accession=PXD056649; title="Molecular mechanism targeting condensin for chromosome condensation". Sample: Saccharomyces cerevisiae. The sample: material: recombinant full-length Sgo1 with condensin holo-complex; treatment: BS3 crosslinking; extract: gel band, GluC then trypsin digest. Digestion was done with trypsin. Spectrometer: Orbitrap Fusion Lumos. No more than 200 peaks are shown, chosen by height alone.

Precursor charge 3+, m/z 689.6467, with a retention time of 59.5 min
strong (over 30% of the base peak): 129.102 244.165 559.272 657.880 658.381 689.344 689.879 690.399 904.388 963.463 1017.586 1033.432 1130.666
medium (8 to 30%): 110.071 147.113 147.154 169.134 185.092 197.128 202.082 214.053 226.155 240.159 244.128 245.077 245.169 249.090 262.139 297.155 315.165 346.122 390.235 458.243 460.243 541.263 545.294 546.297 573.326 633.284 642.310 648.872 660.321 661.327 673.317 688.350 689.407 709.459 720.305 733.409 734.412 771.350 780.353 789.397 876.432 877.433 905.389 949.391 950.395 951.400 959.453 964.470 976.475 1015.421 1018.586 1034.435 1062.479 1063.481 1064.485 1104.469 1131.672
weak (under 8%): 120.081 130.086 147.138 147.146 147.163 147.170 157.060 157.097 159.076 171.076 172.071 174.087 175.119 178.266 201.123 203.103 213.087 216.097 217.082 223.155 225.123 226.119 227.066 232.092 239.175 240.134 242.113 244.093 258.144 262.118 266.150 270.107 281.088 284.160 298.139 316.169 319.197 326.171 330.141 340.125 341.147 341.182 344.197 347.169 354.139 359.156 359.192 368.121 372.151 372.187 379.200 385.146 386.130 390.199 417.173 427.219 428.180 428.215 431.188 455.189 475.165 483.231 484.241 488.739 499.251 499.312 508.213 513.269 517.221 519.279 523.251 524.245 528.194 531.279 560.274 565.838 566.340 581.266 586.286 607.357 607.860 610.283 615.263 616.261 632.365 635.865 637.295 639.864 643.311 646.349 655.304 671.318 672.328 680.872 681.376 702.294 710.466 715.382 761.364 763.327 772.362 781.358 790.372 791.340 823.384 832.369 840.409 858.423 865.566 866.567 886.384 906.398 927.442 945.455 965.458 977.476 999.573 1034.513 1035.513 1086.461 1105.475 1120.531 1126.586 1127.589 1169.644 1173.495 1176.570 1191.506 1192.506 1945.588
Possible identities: {"KDDSITEDEASSTDLTDPK": "secure"}
Elemental formula: C83H135N21O40 | Monoisotopic mass: 2065.9175 Da | Precursor error: +0.4 ppm | Share of listed intensity explained: 35% | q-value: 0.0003 | Protein: Stress response protein NST1 (NST1, P53935) | Position in protein: 335-353 | Taxon: Saccharomyces cerevisiae
Fragment matches: 129.10: y(1)-H2O | 130.09: y(1)-NH3 | 147.11: y(1) | 171.08: b(3)-H2O++ | 226.12: b(2)-H2O | 226.16: y(2)-H2O | 244.13: b(2) | 244.17: y(2) | 245.17: y(2) iso1 | 341.15: b(3)-H2O | 341.18: y(3)-H2O | 346.12: int TED | 359.16: b(3) | 359.19: y(3) | 427.22: int LTDP | 428.18: b(4)-H2O | 460.24: y(4) | 475.17: int TEDE | 508.21: b(9)-H2O++ | 517.22: b(9)++ | 531.28: a(5) | 541.26: b(5)-H2O | 559.27: b(5) | 560.27: b(5) iso1 | 573.33: y(5) | 642.31: b(6)-H2O | 643.31: b(6)-H2O iso1 | 660.32: b(6) | 661.33: b(6) iso1 | 771.35: b(7)-H2O | 789.40: y(7) | 858.42: y(8)-H2O | 876.43: y(8) | 877.43: y(8) iso1 | 886.38: b(8)-H2O | 904.39: b(8) | 905.39: b(8) iso1 | 906.40: b(8) iso2 | 945.46: y(9)-H2O | 963.46: y(9) | 964.47: y(9) iso1 | 1015.42: b(9)-H2O | 1033.43: b(9) | 1034.44: b(9) iso1 | 1086.46: b(10)-H2O | 1104.47: b(10) | 1105.48: b(10) iso1 | 1173.50: b(11)-H2O | 1191.51: b(11) | 1192.51: b(11) iso1